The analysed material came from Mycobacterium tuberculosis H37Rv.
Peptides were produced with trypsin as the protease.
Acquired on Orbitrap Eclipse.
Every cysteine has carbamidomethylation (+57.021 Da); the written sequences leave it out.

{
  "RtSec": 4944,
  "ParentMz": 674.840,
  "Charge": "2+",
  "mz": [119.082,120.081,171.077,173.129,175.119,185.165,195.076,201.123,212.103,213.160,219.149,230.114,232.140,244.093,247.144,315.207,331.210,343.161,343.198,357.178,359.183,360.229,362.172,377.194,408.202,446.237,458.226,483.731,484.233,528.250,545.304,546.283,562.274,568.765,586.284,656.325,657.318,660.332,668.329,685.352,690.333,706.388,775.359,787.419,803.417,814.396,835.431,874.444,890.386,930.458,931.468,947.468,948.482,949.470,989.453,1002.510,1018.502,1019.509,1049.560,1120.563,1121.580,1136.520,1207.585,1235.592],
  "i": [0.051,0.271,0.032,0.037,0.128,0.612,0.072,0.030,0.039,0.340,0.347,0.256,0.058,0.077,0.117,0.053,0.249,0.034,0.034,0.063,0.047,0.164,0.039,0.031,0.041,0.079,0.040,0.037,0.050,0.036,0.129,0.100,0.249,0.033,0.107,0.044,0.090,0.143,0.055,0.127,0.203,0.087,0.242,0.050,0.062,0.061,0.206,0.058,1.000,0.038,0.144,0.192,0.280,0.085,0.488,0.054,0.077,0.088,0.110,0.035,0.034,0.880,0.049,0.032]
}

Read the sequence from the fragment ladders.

Neutral precursor mass: 1347.665 Da, from m/z 674.840 at charge 2+.

For the y series, read from the C-terminus and start from water plus a proton (19.018):
y1 175.119: +156.101 = R
y2 232.140: +57.021 = G
y3 331.210: +99.070 = V
y4 446.237: +115.027 = D
y5 545.304: +99.067 = V
y6 660.332: +115.028 = D
y7 775.359: +115.027 = D
y8 890.386: +115.027 = D
y9 989.453: +99.067 = V
y10 1136.520: +147.067 = F
y11 1235.592: +99.072 = V
What remains between the final y ion and the whole peptide (MH+)? 113.08 = L/I

Series: b; read from: N-terminus; start: a proton (1.007):
b2 213.160: +212.153 = a gap consistent with L/I + V
b3 360.229: +147.069 = F

Matched to LVFVDDDVDVGR, 1347.667 Da calc. Caveat: nothing in these steps tells L from I.

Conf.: 0.99
Peak identities: Imm-F (120.081); y1 (175.119); a2 (185.165); b2 (213.160); int VF-CO (219.149); y2 (232.140); int VF (247.144); y3 (331.210); b3 (360.229); int FVD (362.172); y4 (446.237); y5 (545.304); y10²⁺ (568.765); y6 (660.332); y7 (775.359); y8 (890.386); y9 (989.453); y10 (1136.520); y11 (1235.592)